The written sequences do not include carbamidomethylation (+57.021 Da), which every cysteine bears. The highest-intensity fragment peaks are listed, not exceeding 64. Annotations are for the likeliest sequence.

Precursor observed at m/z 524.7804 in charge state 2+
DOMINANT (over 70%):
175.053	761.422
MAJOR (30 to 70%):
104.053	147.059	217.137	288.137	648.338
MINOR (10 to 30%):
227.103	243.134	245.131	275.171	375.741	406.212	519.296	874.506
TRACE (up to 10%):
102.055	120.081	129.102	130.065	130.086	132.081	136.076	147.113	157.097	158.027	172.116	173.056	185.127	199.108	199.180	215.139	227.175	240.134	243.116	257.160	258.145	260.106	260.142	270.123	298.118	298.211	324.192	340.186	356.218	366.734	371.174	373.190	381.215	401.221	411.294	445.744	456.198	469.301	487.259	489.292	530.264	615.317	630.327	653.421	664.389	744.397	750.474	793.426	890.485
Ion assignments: 102.06 Imm-E, 104.05 Imm-M, 129.10 y1-H2O, 130.09 y1-NH3, 147.06 a1, 147.11 y1, 175.05 b1, 199.18 int. IL-CO, 215.14 int. LE-CO, 217.14 int. IM-CO, 227.18 int. IL, 243.13 int. LE, 245.13 int. IM, 257.16 y2-H2O, 258.15 y2-NH3, 260.11 int. MQ, 260.14 a2, 275.17 y2, 288.14 b2, 356.22 int. ILE, 373.19 int. IMQ, 381.22 y6²⁺, 401.22 b3, 406.21 y3, 469.30 int. ILEI, 487.26 int. LEIM, 519.30 y4, 530.26 b4, 630.33 y5-H2O, 648.34 y5, 744.40 y6-NH3, 761.42 y6, 874.51 y7
ID: (carb)-MILEIMQK - 99%
Modified residues: carbamylation on the N-terminus; Theoretical neutral mass: 1047.5457 Da; Mass error: +0.5 ppm; Intensity explained: 78%; Residues the ladder does not order: none

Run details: The biological material was derived from Homo sapiens. Recorded for this sample: material: cells; strain: 143B.TK- and its rho0 derivative (mixed); method: SILAC labelling, Q Exactive; silac mix: rho0 cells versus parental 143B.TK- cells. Proteolytic enzyme: trypsin. MS/MS fragmentation: HCD.